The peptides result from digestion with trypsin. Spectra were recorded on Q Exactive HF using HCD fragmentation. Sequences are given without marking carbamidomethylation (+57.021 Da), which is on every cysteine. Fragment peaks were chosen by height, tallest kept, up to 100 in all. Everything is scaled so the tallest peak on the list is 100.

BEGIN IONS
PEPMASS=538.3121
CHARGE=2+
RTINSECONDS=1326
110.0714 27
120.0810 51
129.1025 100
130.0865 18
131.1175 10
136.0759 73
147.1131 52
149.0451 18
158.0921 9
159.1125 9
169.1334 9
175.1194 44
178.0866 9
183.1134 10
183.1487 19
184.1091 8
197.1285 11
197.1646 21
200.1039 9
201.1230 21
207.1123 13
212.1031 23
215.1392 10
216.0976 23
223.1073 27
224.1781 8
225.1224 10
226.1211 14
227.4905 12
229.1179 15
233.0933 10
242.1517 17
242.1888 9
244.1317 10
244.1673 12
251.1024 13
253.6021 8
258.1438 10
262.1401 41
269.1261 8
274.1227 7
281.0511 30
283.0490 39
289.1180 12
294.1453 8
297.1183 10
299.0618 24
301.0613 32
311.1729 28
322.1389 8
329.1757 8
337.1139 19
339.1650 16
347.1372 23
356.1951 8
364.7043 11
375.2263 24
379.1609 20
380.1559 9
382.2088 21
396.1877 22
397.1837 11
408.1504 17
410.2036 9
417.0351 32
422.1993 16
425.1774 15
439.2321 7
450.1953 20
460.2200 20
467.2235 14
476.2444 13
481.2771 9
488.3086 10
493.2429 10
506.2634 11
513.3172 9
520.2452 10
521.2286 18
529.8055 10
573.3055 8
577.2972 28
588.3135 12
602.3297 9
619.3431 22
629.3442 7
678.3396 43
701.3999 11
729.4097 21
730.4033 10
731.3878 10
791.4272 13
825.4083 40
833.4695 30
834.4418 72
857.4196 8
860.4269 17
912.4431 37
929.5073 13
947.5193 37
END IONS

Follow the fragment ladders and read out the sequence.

The neutral mass calculated from the precursor m/z 538.3121 and charge 2+ is 1074.610 Da.

y ions read from the C-terminal end; the starting point is water plus a proton (19.018):
y1 147.1131: +128.0953 = K
y2 262.1401: +115.0270 = D
y3 375.2263: +113.0862 = L/I
y4 488.3086: +113.0823 = L/I
y5 619.3431: +131.0345 = M
y7 834.4418: +215.0987 = tentatively N + T, or Q + S, order unknown
y8 947.5193: +113.0775 = L/I
From the last y ion to the whole peptide (MH+): 128.10 = K

b series (read from the N-terminus; start 1.007, a proton):
b2 242.1888: +241.1815 = tentatively K + L/I, order unknown
b? 588.3135: +346.1247 = tentatively C(+57.02) + W, order unknown
b? 701.3999: +113.0864 = L/I
b? 929.5073: +228.1074 = tentatively D + L/I, or E + V, or M + P, order unknown
Final b -> MH+ less water: 128.10 = K

These steps get as far as KL[gap 215.0987]MLLDK, leaving the gaps open. I and L are not distinguished.

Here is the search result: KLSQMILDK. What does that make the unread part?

The gap of 215.0987 is SQ, calculated 215.091.
Whole peptide: calculated 1074.611 Da, measured 1074.610.

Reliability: 99%
Peaks accounted for:
147.1131 y1
262.1401 y2
375.2263 y3
488.3086 y4
619.3431 y5
834.4418 y7
947.5193 y8
242.1888 b2
588.3135 b5
701.3999 b6
929.5073 b8
129.1025 y1-H2O
130.0865 y1-NH3
244.1317 y2-H2O
602.3297 y5-NH3
729.4097 y6-H2O
224.1781 b2-H2O
529.8055 parent-NH3 2+